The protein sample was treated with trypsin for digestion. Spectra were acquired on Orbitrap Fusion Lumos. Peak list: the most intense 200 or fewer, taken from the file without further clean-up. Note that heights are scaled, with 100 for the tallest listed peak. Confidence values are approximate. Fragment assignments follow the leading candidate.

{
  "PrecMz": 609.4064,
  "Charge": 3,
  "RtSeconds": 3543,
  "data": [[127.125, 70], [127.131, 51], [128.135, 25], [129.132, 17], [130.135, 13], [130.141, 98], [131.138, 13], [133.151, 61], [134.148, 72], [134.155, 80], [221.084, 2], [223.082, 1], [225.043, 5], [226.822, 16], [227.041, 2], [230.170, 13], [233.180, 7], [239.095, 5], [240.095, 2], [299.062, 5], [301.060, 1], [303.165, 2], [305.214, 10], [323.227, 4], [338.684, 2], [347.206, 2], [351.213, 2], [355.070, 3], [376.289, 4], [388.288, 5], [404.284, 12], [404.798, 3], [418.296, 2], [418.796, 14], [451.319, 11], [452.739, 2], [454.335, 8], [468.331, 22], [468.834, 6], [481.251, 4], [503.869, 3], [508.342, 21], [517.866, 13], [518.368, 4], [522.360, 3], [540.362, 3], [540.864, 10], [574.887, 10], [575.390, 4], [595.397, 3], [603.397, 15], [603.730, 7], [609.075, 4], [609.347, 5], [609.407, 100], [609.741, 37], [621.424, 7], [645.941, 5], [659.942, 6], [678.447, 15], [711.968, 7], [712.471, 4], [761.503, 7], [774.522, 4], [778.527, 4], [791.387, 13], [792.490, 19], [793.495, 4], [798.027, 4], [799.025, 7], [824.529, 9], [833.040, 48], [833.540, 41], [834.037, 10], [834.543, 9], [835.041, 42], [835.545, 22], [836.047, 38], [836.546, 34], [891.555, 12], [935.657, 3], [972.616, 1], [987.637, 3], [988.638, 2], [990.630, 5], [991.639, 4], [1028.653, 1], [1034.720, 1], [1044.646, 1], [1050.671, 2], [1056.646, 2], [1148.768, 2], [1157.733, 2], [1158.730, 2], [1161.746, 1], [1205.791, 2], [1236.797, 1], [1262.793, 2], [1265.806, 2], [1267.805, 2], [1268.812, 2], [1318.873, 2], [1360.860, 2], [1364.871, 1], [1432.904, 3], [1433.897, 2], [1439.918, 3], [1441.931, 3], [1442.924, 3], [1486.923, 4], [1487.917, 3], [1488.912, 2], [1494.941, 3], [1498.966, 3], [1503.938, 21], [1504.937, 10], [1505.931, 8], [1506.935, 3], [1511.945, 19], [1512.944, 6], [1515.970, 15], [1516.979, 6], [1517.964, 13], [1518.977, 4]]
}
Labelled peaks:
| m/z | ion |
|---|---|
| 609.407 | precursor+++ |
| 130.141 | reporter |
| 134.155 | reporter |
| 134.148 | reporter |
| 127.125 | reporter |
| 133.151 | reporter |
| 127.131 | reporter |
| 609.741 | precursor+++ isotope |
| 128.135 | reporter |
| 468.331 | b3++ |
| 508.342 | y2+ |
| 792.490 | y5+ |
| 129.132 | reporter |
| 603.397 | b6++ |
| 678.447 | y4+ |
| 418.796 | b2++ |
| 130.135 | reporter |
| 517.866 | b4++ |
| 131.138 | reporter |
| 404.284 | b1+ |
| 891.555 | y6+ |
| 451.319 | y1+ |
| 574.887 | b5++ |
| 305.214 | cleaved tag |
| 711.968 | y8++ |
| 621.424 | y3+ |
| 659.942 | b7++ |
| 468.834 | b3++ isotope |
| 990.630 | y7+ |
| 575.390 | b5++ isotope |
| 793.495 | y5+ isotope |
| 376.289 | a1+ |
| 712.471 | y8++ isotope |
| 991.639 | y7+ isotope |
| 518.368 | b4++ isotope |
| 935.657 | b3+ |
| 1148.768 | b5+ |
| 1318.873 | b7+ |
| 1205.791 | b6+ |
| 1034.720 | b4+ |
Best match: [TMTpro]-VK[TMTpro]VVNGLGK[TMTpro] [near certain]
Modifications: a TMTpro tag on the N-terminus, a TMTpro tag on K2 and a TMTpro tag on K9 | Molecular formula: C65[13C]21H151N15[15N]6O20 | Monoisotopic mass: 1825.1971 Da | Precursor error: +0.2 ppm | Backbone bonds with an ion: 8 of 8 | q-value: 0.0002 | Residues whose order the peaks leave open: none